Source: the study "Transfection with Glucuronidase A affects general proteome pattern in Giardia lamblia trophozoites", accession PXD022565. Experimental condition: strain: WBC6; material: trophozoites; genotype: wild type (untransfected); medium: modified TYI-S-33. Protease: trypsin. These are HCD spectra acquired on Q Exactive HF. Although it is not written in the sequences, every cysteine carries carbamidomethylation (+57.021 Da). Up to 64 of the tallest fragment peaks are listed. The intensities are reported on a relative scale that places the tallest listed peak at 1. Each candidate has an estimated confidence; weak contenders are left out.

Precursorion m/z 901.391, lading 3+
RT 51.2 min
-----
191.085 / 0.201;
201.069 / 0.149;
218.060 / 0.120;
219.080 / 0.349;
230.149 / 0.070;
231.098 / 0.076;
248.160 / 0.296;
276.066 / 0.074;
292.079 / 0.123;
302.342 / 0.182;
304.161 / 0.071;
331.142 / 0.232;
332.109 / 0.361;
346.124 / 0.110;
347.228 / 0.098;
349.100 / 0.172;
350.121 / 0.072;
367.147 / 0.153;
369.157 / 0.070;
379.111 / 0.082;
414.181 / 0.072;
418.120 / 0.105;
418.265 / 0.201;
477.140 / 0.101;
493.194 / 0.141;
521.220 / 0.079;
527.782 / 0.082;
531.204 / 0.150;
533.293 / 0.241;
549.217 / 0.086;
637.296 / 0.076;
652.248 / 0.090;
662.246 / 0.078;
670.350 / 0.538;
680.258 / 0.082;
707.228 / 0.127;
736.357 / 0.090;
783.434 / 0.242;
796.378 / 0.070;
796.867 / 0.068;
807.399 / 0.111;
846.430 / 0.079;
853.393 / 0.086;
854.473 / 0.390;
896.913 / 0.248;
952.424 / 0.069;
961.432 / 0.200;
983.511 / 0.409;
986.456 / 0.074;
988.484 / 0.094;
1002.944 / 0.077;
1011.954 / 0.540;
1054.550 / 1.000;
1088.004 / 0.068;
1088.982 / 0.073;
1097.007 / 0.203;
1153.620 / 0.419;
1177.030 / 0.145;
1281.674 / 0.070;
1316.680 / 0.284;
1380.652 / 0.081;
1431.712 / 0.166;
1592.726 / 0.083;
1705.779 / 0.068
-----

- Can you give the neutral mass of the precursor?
  Take the m/z, subtract 1.00728, multiply what remains by 3, and you get 2701.151 Da.

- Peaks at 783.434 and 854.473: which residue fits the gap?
  Delta = 71.039; match: alanine (A) (residue mass 71.037).

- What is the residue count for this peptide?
  A total of 24 residues.

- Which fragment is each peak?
  y2 +TK = 248.160, y3 +V = 347.228, y4 +A = 418.265, y5 +D = 533.293, y6 +H = 670.350, y7 +I = 783.434, y8 +A = 854.473, y9 +E = 983.511, y10 +A = 1054.550, y10²⁺ = 527.782, y11 +V = 1153.620, y12 +Y = 1316.680, y13 +D = 1431.712, y14²⁺ +C = 796.378, y15 +N = 1705.779, y15²⁺ = 853.393, y16²⁺ +S = 896.913, y17²⁺ +E = 961.432, y18²⁺ +T = 1011.954, y20²⁺ +GL = 1097.007, y21²⁺ +C = 1177.030, b2 +MS = 219.080, b3 +M = 350.121, b6 +CGL = 680.258, y2-H2O = 230.149, y17-H2O²⁺ = 952.424, y18-H2O²⁺ = 1002.944, y20-H2O²⁺ = 1088.004, b2-H2O = 201.069, b3-H2O = 332.109, b6-H2O = 662.246, a2 = 191.085, int(CG) = 218.060, int(TE) = 231.098, int(CD) = 276.066, int(MC) = 292.079, int(CGL) = 331.142, int(MCG) = 349.100, int(SMC) = 379.111, int(SNCD) = 477.140

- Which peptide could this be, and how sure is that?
  MSMCGLTESNCDYVAEAIHDAVTK
Certainty: very strong